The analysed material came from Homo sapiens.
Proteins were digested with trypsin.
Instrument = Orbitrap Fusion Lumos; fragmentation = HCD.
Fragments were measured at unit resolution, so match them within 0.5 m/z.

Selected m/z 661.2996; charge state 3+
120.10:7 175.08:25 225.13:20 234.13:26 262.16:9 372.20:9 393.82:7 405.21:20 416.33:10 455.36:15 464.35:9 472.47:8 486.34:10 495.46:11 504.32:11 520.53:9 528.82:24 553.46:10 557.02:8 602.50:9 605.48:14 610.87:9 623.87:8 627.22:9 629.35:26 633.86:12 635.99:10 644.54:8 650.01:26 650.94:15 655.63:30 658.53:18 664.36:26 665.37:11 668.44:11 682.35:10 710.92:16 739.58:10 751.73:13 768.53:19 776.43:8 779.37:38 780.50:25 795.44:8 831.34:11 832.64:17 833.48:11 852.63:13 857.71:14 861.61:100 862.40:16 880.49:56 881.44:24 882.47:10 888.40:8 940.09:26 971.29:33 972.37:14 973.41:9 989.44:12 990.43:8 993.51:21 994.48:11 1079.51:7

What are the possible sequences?
SHFEQW(ox)GTLTDC(cam)VVMR
How sure: 90%
Competing matches: n/a

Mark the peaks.
880.49 = y7 | 779.37 = y6 | 655.63 = p-H2O+++ | 664.36 = y5 | 629.35 = b5 | 175.08 = y1 | 881.44 = y7 iso1 | 993.51 = y8 | 405.21 = y3 | 225.13 = b2 | 989.44 = b8 | 504.32 = y4 | 994.48 = y8 iso1 | 665.37 = y5 iso1 | 831.34 = b6 | 495.46 = b8++ | 486.34 = y4-H2O or b8-H2O++ | 416.33 = b6++ | 372.20 = b3 | 602.50 = b10++ | 888.40 = b7 | 990.43 = b8 iso1 | 120.10 = immonium F

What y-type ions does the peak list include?
y1, y3, y4, y5, y6, y7 and y8.

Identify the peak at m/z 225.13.
Ion: b2. m/z: 225.13. Corresponds to the first 2 residues (SH), charge 1+.

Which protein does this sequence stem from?
Heterogeneous nuclear ribonucleoprotein A1 (HNRNPA1, P09651), residues 32 to 47; it is shared, with other genes numbering 2.

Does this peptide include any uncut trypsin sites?
There are none.